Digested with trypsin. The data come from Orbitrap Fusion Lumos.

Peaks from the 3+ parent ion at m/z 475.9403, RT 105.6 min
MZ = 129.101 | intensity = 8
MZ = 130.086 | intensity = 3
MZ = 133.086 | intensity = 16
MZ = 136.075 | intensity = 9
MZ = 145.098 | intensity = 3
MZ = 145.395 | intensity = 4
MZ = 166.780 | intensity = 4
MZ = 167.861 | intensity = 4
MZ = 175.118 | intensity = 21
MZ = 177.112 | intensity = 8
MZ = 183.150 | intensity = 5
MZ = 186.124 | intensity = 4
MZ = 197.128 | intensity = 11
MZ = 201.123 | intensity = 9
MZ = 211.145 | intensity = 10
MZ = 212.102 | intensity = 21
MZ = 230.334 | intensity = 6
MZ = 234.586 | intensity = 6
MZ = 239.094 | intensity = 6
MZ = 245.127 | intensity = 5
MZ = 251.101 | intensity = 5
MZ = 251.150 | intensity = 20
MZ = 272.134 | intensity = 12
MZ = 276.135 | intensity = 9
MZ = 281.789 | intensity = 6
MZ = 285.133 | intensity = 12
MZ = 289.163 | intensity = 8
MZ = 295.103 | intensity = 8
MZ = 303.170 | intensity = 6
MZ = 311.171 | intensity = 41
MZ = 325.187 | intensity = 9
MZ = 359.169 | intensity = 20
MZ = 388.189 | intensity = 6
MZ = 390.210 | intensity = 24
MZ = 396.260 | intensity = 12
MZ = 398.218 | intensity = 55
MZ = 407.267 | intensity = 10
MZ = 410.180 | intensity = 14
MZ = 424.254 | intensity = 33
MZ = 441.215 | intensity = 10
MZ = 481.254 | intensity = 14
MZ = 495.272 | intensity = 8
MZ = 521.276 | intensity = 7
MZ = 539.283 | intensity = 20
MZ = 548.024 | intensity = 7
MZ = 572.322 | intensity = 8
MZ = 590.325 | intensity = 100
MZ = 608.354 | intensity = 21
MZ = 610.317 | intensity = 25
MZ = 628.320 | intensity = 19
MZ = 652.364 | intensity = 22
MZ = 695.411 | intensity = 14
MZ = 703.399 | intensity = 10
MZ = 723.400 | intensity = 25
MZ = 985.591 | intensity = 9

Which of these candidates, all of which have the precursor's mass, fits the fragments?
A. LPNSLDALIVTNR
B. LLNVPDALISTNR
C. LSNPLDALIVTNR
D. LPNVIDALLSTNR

Final answer: D, LPNVIDALLSTNR. Matched b and y ions per candidate: 5 for A, 7 for B, 4 for C and 10 for D.

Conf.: 0.99
Assignments: 175.118 y1, 289.163 y2, 390.210 y3, 590.325 y5, 703.399 y6, 211.145 b2, 325.187 b3, 424.254 b4, 652.364 b6, 723.400 b7, 272.134 y2-NH3, 572.322 y5-H2O, 183.150 a2, 396.260 a4, 695.411 a7, 311.171 int(PNV), 539.283 int(PNVID), 610.317 int(PNVIDA)